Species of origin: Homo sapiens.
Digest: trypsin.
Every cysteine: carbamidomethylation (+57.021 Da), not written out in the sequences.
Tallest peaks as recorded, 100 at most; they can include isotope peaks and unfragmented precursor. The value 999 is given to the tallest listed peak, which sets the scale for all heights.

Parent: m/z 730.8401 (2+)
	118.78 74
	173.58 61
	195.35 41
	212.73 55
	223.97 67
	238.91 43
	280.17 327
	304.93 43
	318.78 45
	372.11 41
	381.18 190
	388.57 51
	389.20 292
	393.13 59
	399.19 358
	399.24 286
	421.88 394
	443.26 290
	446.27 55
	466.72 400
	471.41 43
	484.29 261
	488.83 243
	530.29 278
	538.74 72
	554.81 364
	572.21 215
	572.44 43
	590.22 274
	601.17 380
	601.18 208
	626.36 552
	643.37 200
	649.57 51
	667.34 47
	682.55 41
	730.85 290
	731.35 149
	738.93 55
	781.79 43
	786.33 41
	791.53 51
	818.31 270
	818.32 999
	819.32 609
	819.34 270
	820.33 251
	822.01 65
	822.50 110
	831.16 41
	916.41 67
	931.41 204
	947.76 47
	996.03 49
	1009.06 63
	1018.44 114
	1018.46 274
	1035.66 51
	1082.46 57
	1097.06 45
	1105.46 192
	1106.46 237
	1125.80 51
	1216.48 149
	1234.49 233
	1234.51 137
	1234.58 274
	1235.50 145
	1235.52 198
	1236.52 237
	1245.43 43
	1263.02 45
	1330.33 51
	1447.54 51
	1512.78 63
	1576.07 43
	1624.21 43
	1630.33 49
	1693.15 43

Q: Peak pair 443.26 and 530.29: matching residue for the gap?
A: The gap amounts to 87.03; the matching residue is serine (S) at residue mass 87.03.

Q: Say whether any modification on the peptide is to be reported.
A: Yes, report phosphorylation on Y10.

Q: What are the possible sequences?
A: ILESSIPMEY[Phospho]AK [near certain]

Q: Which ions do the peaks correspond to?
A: 818.32 is y_6+, 931.41 is y_7+, 1018.44 is y_8+, 1105.46 is y_9+, 1234.51 is y_10+, 443.26 is b_4+, 530.29 is b_5+, 643.37 is b_6+, 572.21 is y_4-H2O+, 601.18 is int(PMEY[Phospho]), 819.32 is y_6+ iso1, 820.33 is y_6+ iso2, 1106.46 is y_9+ iso1, 1235.52 is y_10+ iso1, 1236.52 is y_10+ iso2

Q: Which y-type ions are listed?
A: y6, y7, y8, y9 and y10.

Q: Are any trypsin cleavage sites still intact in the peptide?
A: There are none.